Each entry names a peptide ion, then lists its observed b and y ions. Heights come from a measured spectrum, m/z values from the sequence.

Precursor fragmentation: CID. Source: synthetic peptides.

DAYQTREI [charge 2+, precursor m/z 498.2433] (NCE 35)
[187.071, 10] = b2
[261.145, 8] = y2
[323.680, 2] = y5^2
[350.135, 31] = b3
[368.175, 3] = b6^2
[405.211, 100] = y6^2
[417.246, 23] = y3
[432.696, 30] = b7^2
[440.730, 4] = y7^2
[478.193, 18] = b4
[518.293, 64] = y4
[579.241, 11] = b5
[646.352, 65] = y5
[735.342, 31] = b6
[809.415, 23] = y6
[864.385, 33] = b7
[880.452, 1] = y7

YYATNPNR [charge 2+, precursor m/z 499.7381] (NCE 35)
[175.119, 2] = y1
[250.632, 1] = y4^2
[289.162, 1] = y2
[301.156, 1] = y5^2
[327.134, 41] = b2
[336.675, 1] = y6^2
[386.215, 35] = y3
[398.171, 15] = b3
[418.206, 2] = y7^2
[601.305, 29] = y5
[613.262, 13] = b5
[672.342, 100] = y6
[710.314, 1] = b6
[824.357, 1] = b7
[835.406, 3] = y7

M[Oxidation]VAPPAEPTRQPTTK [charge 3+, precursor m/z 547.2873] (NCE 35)
[175.108, 1] = y3^2
[223.634, 1] = y4^2
[247.111, 11] = b2
[248.160, 1] = y2
[287.663, 1] = y5^2
[318.148, 14] = b3
[349.208, 1] = y3
[415.201, 1] = b4
[416.238, 1] = y7^2
[446.261, 1] = y4
[464.764, 2] = y8^2
[512.254, 1] = b5
[529.285, 4] = y9^2
[533.771, 1] = b10^2
[564.804, 1] = y10^2
[574.320, 1] = y5
[583.291, 1] = b6
[597.800, 1] = b11^2
[613.330, 4] = y11^2
[646.327, 1] = b12^2
[661.857, 100] = y12^2
[697.375, 91] = y13^2
[712.333, 1] = b7
[730.421, 1] = y6
[746.910, 5] = y14^2
[747.375, 5] = b14^2
[809.386, 1] = b8
[831.468, 1] = y7
[910.434, 1] = b9
[928.521, 1] = y8
[1057.564, 1] = y9
[1128.601, 1] = y10
[1194.594, 1] = b11
[1225.654, 1] = y11

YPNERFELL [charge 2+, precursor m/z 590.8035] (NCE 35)
[245.186, 12] = y2
[261.123, 9] = b2
[374.229, 1] = y3
[375.166, 2] = b3
[404.193, 2] = b6^2
[460.745, 9] = y7^2
[468.714, 25] = b7^2
[504.209, 6] = b4
[509.272, 100] = y8^2
[521.297, 3] = y4
[525.256, 78] = b8^2
[660.310, 7] = b5
[677.398, 11] = y5
[806.441, 7] = y6
[807.378, 7] = b6
[920.484, 31] = y7
[936.421, 28] = b7
[1017.536, 10] = y8
[1049.505, 12] = b8

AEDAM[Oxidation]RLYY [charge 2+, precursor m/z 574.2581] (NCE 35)
[182.081, 13] = y1
[201.087, 5] = b2
[316.114, 4] = b3
[345.145, 40] = y2
[381.186, 1] = y5^2
[387.151, 2] = b4
[402.189, 7] = b7^2
[416.705, 1] = y6^2
[458.229, 2] = y3
[474.218, 2] = y7^2
[483.721, 100] = b8^2
[534.186, 3] = b5
[614.330, 5] = y4
[690.288, 5] = b6
[761.365, 6] = y5
[803.372, 57] = b7
[832.402, 4] = y6
[947.429, 16] = y7
[966.435, 51] = b8

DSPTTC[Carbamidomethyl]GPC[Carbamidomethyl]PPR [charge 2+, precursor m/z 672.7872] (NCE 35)
[203.066, 1] = b2
[272.172, 3] = y2
[300.119, 1] = b3
[342.168, 1] = y6^2
[369.224, 22] = y3
[401.167, 2] = b4
[422.184, 1] = y7^2
[502.214, 4] = b5
[523.231, 1] = y9^2
[529.255, 2] = y4
[571.758, 100] = y10^2
[626.308, 10] = y5
[662.245, 5] = b6
[683.329, 20] = y6
[719.266, 3] = b7
[816.319, 1] = b8
[843.360, 14] = y7
[944.408, 6] = y8
[976.350, 14] = b9
[1045.455, 1] = y9
[1073.403, 1] = b10
[1142.508, 2] = y10
[1170.455, 1] = b11
[1229.540, 1] = y11

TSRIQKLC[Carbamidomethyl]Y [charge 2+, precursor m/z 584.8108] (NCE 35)
[182.081, 7] = y1
[189.087, 1] = b2
[292.149, 2] = y4^2
[342.112, 58] = y2
[345.188, 11] = b3
[356.178, 1] = y5^2
[357.716, 2] = b6^2
[414.259, 14] = b7^2
[455.196, 15] = y3
[458.272, 14] = b4
[490.771, 10] = y7^2
[494.274, 100] = b8^2
[534.287, 5] = y8^2
[583.291, 1] = y4
[586.331, 1] = b5
[711.349, 4] = y5
[714.426, 48] = b6
[824.433, 7] = y6
[827.510, 70] = b7
[980.535, 2] = y7
[987.540, 6] = b8
[1067.567, 1] = y8

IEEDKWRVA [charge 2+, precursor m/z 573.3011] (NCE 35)
[189.123, 1] = y2
[243.134, 53] = b2
[308.153, 1] = b5^2
[330.203, 6] = y5^2
[345.224, 35] = y3
[372.177, 15] = b3
[387.716, 9] = y6^2
[401.193, 1] = b6^2
[452.238, 50] = y7^2
[479.243, 69] = b7^2
[487.203, 27] = b4
[516.759, 67] = y8^2
[528.777, 91] = b8^2
[531.304, 100] = y4
[615.298, 9] = b5
[659.399, 58] = y5
[774.426, 48] = y6
[801.378, 14] = b6
[903.468, 68] = y7
[957.479, 6] = b7
[1032.511, 10] = y8

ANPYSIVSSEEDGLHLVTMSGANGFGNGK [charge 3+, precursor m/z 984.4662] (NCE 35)
[283.140, 1] = b3
[318.177, 1] = y3
[375.199, 8] = y4
[411.199, 1] = y9^2
[446.203, 3] = b4
[454.715, 1] = y10^2
[520.235, 2] = y11^2
[522.267, 3] = y5
[533.235, 4] = b5
[570.759, 3] = y12^2
[579.289, 11] = y6
[620.293, 1] = y13^2
[646.320, 11] = b6
[676.835, 3] = y14^2
[693.331, 15] = y7
[745.364, 31] = y15^2
[745.388, 31] = b7
[764.369, 14] = y8
[801.906, 1] = y16^2
[821.390, 36] = y9
[830.417, 15] = y17^2
[832.420, 9] = b8
[887.931, 9] = y18^2
[908.422, 38] = y10
[919.452, 8] = b9
[952.452, 26] = y19^2
[1039.463, 15] = y11
[1048.495, 6] = b10
[1130.034, 8] = b22^2
[1140.510, 53] = y12
[1153.540, 100] = y23^2
[1177.537, 3] = b11
[1239.579, 5] = y13
[1292.564, 4] = b12
[1335.129, 5] = y26^2
[1349.586, 1] = b13
[1352.663, 2] = y14
[1440.677, 1] = y28^2
[1462.670, 6] = b14
[1489.722, 1] = y15
[1599.729, 1] = b15
[1602.806, 2] = y16
[1659.827, 1] = y17
[1712.813, 1] = b16
[1811.881, 4] = b17

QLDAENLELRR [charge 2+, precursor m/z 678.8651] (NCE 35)
[242.150, 1] = b2
[343.719, 1] = y5^2
[357.177, 1] = b3
[400.741, 13] = y6^2
[428.214, 1] = b4
[444.304, 10] = y3
[465.262, 2] = y7^2
[500.780, 100] = y8^2
[557.257, 4] = b5
[558.294, 12] = y9^2
[573.347, 2] = y4
[591.809, 3] = b10^2
[614.836, 7] = y10^2
[671.299, 87] = b6
[686.431, 1] = y5
[784.384, 2] = b7
[800.474, 9] = y6
[913.426, 4] = b8
[929.516, 1] = y7
[1000.553, 2] = y8
[1026.510, 1] = b9
[1115.580, 1] = y9
[1182.611, 8] = b10
[1228.664, 4] = y10

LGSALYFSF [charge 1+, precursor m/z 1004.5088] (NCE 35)
[329.182, 5] = b4
[400.187, 8] = y3
[442.266, 14] = b5
[563.250, 35] = y4
[605.329, 62] = b6
[676.334, 14] = y5
[747.371, 4] = y6
[752.398, 100] = b7
[834.403, 9] = y7
[839.430, 86] = b8
[891.425, 2] = y8

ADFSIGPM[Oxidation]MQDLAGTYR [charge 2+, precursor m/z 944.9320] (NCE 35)
[334.140, 1] = b3
[338.182, 4] = y2
[421.172, 2] = b4
[439.230, 3] = y3
[496.251, 15] = y4
[534.256, 8] = b5
[567.289, 13] = y5
[591.277, 4] = b6
[601.271, 1] = y10^2
[649.797, 9] = y11^2
[678.308, 17] = y12^2
[680.373, 8] = y6
[688.330, 1] = b7
[734.850, 27] = y13^2
[778.366, 19] = y14^2
[795.400, 9] = y7
[835.365, 1] = b8
[909.413, 3] = y16^2
[923.458, 9] = y8
[966.406, 4] = b9
[1054.499, 4] = y9
[1094.464, 4] = b10
[1201.534, 1] = y10
[1209.491, 4] = b11
[1298.587, 29] = y11
[1322.576, 5] = b12
[1355.608, 100] = y12
[1393.613, 9] = b13
[1450.634, 2] = b14
[1468.692, 5] = y13
[1551.682, 2] = b15
[1714.745, 2] = b16

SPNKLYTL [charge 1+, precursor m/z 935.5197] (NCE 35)
[299.135, 1] = b3
[396.213, 1] = y3
[427.230, 19] = b4
[509.297, 1] = y4
[540.314, 50] = b5
[637.392, 17] = y5
[703.377, 100] = b6
[751.435, 18] = y6
[804.425, 70] = b7
[848.488, 1] = y7

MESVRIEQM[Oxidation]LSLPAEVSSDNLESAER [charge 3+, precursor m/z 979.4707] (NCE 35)
[296.140, 1] = y5^2
[302.150, 1] = b5^2
[304.162, 3] = y2
[348.122, 1] = b3
[375.199, 7] = y3
[423.213, 1] = b7^2
[447.191, 2] = b4
[462.231, 28] = y4
[467.217, 2] = y8^2
[487.242, 3] = b8^2
[554.249, 3] = y10^2
[560.760, 11] = b9^2
[591.273, 25] = y5
[603.292, 10] = b5
[617.302, 11] = b10^2
[660.818, 23] = b11^2
[668.305, 6] = y12^2
[704.357, 15] = y6
[716.376, 5] = b6
[717.360, 12] = b12^2
[752.350, 100] = y14^2
[801.405, 11] = b14^2
[808.892, 18] = y15^2
[818.400, 26] = y7
[845.419, 20] = b7
[852.408, 15] = y16^2
[865.926, 18] = b15^2
[915.460, 65] = b16^2
[933.427, 46] = y8
[958.976, 38] = b17^2
[973.477, 1] = b8
[982.467, 1] = y18^2
[1002.492, 7] = b18^2
[1020.459, 49] = y9
[1046.497, 5] = y19^2
[1107.491, 86] = y10
[1111.018, 10] = y20^2
[1117.027, 5] = b20^2
[1120.513, 7] = b9
[1167.560, 8] = y21^2
[1173.569, 24] = b21^2
[1206.560, 25] = y11
[1233.597, 12] = b10
[1238.091, 16] = b22^2
[1245.611, 13] = y22^2
[1281.607, 10] = b23^2
[1295.145, 2] = y23^2
[1317.125, 5] = b24^2
[1320.629, 13] = b11
[1335.602, 12] = y12
[1338.661, 14] = y24^2
[1381.647, 18] = b25^2
[1406.639, 5] = y13
[1433.713, 92] = b12
[1503.692, 71] = y14
[1530.766, 1] = b13
[1601.803, 3] = b14
[1616.776, 3] = y15
[1703.808, 2] = y16
[1730.845, 1] = b15
[1816.892, 1] = y17
[1829.914, 1] = b16